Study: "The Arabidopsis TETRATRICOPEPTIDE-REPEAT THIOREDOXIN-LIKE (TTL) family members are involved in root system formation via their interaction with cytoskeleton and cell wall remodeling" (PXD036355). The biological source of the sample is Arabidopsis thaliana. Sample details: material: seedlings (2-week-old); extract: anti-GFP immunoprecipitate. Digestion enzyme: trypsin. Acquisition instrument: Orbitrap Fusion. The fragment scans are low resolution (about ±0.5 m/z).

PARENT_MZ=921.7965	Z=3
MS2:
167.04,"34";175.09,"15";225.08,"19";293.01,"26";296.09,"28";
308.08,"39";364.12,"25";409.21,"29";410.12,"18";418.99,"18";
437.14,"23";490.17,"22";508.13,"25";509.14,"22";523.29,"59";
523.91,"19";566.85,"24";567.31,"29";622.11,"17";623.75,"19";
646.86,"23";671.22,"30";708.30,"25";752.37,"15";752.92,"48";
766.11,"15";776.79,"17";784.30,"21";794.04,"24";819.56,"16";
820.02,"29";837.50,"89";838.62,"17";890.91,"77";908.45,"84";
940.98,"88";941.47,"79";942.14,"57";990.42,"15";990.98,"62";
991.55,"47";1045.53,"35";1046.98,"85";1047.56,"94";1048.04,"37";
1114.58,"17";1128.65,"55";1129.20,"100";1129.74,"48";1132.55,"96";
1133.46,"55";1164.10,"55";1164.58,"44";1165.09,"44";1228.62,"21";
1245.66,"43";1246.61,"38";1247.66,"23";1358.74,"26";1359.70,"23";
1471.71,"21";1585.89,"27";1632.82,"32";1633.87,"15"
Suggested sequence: SGYEAYLVTH(+57.02)NLLISHAEAVEAYR
Confidence: 75%
Neutral mass: 2762.368 Da
Interpreted peaks: 175.09 = y1, 409.21 = y3, 708.30 = y6, 837.50 = y7, 908.45 = y8, 1045.53 = y9, 523.29 = y9^2, 1132.55 = y10, 566.85 = y10^2, 1245.66 = y11, 1358.74 = y12, 1471.71 = y13, 1585.89 = y14, 890.91 = y15^2, 940.98 = y16^2, 990.98 = y17^2, 1047.56 = y18^2, 1128.65 = y19^2, 752.92 = y19^3, 1164.10 = y20^2, 776.79 = y20^3, 308.08 = b3, 437.14 = b4, 508.13 = b5, 671.22 = b6, 784.30 = b7, 646.86 = b11^2, 1114.58 = y10-H2O, 490.17 = b5-H2O, 819.56 = y21^3 or y7-H2O, 1228.62 = y21^2 or y11-NH3, 838.62 = y7 iso1, 1133.46 = y10 iso1, 1246.61 = y11 iso1, 1359.70 = y12 iso1